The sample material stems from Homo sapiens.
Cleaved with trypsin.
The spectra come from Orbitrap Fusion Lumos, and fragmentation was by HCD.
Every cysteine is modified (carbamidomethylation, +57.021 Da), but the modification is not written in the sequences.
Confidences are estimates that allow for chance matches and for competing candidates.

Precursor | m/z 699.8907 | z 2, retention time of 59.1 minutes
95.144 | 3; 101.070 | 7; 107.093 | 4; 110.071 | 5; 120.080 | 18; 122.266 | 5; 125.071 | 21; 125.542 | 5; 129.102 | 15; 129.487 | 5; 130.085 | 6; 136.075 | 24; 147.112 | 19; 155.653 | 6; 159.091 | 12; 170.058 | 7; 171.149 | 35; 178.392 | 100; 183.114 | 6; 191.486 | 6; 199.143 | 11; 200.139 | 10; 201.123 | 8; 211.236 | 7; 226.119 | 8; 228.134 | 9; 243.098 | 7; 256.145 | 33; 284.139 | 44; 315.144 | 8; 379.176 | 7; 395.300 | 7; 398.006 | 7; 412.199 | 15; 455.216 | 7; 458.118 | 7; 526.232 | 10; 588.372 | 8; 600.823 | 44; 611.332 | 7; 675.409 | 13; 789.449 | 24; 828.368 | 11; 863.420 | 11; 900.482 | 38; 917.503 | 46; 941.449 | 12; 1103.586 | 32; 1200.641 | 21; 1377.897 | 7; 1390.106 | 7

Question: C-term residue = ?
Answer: Residue: lysine (K).

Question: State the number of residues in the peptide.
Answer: 12 amino acid residues.

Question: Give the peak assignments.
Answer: 101.070 imm Q; 129.102 y1-H2O; 130.085 y1-NH3; 147.112 y1; 159.091 imm W; 171.149 a2; 199.143 b2; 412.199 int PWQ; 588.372 y5; 600.823 y10^2; 675.409 y6; 789.449 y7; 900.482 y8-NH3; 917.503 y8; 1103.586 y9; 1200.641 y10

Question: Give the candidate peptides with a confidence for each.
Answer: VVPWQNSSQLLK, high

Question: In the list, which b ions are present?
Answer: b2.

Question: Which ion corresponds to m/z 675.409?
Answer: m/z 675.409 is assigned as y6, that is, the last 6 residues (SSQLLK), charge 1+.

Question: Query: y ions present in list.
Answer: y1, y5, y6, y7, y8, y9 and y10.

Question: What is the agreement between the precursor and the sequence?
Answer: Referenced to the computed m/z of 699.8906, the error is +0.1 ppm.